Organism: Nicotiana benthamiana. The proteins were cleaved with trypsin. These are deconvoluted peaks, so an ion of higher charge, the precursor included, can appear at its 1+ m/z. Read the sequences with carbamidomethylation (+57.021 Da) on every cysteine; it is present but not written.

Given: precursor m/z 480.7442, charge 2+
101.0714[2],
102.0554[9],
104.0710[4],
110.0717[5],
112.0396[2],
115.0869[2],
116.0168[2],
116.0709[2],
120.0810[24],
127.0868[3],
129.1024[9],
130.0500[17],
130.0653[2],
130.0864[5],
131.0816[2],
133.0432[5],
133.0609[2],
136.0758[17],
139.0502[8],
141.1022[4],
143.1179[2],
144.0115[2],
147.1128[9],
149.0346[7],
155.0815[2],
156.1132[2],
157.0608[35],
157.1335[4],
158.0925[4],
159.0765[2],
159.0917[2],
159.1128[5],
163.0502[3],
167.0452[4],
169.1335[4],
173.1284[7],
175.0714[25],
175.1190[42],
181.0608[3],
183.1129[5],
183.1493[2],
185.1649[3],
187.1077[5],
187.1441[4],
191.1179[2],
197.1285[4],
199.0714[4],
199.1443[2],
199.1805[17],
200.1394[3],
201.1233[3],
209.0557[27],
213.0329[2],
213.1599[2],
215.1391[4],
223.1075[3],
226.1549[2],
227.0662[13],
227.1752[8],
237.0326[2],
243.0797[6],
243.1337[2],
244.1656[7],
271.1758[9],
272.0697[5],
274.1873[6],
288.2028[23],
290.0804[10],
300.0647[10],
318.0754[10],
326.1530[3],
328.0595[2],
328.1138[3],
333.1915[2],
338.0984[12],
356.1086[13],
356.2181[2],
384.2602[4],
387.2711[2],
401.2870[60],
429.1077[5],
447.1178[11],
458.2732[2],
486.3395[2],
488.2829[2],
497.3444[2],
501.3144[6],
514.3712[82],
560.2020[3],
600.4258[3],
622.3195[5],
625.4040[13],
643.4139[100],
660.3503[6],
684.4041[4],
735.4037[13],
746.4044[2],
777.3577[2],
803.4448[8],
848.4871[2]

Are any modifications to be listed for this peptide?
Yes. To be listed: acetylation on the N-terminus.

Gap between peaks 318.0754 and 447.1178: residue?
The spacing comes out at 129.0424. That corresponds to glutamate (E), residue mass 129.0426.

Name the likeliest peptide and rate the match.
[+42.0106]-DCEILIR
Match confidence: very likely, 85%
Not ruled out: something else (long shot, 15%)

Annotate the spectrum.
102.06 [Imm-E]; 130.05 [a1]; 133.04 [Imm-C(cam)]; 158.09 [y1-NH3]; 175.12 [y1]; 199.18 [internal IL-CO]; 215.14 [internal EI-CO]; 227.18 [internal IL]; 243.13 [internal EI]; 271.18 [y2-NH3]; 288.20 [y2]; 290.08 [a2]; 300.06 [b2-H2O]; 318.08 [b2]; 356.22 [internal EIL]; 384.26 [y3-NH3]; 401.29 [y3]; 429.11 [b3-H2O]; 447.12 [b3]; 497.34 [y4-NH3]; 514.37 [y4]; 560.20 [b4]; 625.40 [y5-H2O]; 643.41 [y5]; 803.44 [y6]